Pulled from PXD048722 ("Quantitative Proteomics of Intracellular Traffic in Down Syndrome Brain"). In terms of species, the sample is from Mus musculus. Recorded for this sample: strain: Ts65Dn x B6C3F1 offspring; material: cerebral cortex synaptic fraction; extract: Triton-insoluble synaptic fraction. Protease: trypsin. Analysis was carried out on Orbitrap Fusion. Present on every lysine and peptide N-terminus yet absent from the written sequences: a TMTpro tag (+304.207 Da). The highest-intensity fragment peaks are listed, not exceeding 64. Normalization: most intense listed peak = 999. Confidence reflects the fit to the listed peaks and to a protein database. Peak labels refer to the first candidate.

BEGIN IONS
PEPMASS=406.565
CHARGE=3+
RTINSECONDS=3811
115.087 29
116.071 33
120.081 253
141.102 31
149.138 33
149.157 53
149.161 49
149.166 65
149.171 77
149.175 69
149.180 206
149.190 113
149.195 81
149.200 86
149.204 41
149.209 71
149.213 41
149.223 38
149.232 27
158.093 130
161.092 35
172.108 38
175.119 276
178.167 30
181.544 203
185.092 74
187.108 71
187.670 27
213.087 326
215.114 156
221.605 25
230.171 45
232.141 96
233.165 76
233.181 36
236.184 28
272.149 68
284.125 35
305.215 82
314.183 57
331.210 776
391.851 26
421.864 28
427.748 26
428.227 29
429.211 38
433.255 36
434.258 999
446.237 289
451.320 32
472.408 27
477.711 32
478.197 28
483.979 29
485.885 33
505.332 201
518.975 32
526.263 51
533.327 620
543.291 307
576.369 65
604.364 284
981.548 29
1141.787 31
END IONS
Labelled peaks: 175.119 y1+, 232.141 y2+, 331.210 y3+, 446.237 y4+, 543.291 y5+, 272.149 y5++, 434.258 b1+, 533.327 b2+, 604.364 b3+, 158.093 y1-NH3+, 215.114 y2-NH3+, 314.183 y3-NH3+, 428.227 y4-H2O+, 429.211 y4-NH3+, 526.263 y5-NH3+, 505.332 a2+, 576.369 a3+, 185.092 internal-PD-CO, 213.087 internal-PD, 284.125 internal-APD, 305.215 cleaved tag
Match: EVAAPDVGR
Probability: 99%
Calculated monoisotopic mass: 1216.6736 Da; Intensity explained: 67%; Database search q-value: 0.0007; From protein: Flotillin-2 (Flot2, Q60634); Organism: Mus musculus; Order not fixed by the main ion series: none